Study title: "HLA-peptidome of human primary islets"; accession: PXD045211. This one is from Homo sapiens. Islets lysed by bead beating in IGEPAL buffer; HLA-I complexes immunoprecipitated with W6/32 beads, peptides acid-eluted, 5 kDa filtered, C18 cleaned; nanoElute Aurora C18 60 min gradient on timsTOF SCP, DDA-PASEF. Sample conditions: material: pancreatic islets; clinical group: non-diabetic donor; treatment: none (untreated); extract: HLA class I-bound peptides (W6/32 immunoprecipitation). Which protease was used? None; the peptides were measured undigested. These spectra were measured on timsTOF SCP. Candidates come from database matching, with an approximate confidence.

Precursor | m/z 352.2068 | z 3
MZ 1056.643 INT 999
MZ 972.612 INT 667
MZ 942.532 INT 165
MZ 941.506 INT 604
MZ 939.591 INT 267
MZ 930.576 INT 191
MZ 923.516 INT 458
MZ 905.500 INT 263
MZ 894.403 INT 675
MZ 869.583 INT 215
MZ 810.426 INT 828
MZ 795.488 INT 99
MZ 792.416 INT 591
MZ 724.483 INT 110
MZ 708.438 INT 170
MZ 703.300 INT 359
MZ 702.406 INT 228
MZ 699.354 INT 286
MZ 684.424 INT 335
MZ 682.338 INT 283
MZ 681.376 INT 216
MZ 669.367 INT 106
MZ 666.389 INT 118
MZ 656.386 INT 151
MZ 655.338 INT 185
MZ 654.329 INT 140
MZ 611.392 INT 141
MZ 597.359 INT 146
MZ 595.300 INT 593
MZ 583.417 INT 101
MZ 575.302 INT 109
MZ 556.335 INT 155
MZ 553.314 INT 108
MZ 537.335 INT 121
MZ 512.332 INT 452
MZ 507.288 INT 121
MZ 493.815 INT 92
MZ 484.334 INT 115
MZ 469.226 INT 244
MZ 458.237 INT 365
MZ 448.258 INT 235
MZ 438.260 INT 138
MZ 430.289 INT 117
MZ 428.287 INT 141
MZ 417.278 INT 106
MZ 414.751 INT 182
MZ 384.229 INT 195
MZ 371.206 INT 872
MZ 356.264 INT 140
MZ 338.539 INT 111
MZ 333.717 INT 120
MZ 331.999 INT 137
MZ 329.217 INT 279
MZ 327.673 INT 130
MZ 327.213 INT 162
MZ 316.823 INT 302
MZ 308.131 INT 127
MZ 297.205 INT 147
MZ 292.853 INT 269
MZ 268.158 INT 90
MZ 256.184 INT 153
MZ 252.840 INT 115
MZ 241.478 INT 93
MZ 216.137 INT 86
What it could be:
1) RVDSHSKIL 0.99
Formula: C45H79N15O14 | Precursor mass error: +5.2 ppm | Backbone bonds with an ion: 7 of 8 | Protein's organism: Homo sapiens | Precursor neutral mass: 1053.599 Da
Identified fragments: 371.206 = b3 | 810.426 = b7 | 595.300 = b5 | 792.416 = b7-H2O | 923.516 = b8 | 458.237 = b4 | 684.424 = y6 | 682.338 = b6 | 329.217 = int(SKI) | 905.500 = b8-H2O | 256.184 = b2 | 597.359 = y5 | 654.329 = a6 | 356.264 = y3-NH3 | 666.389 = y6-H2O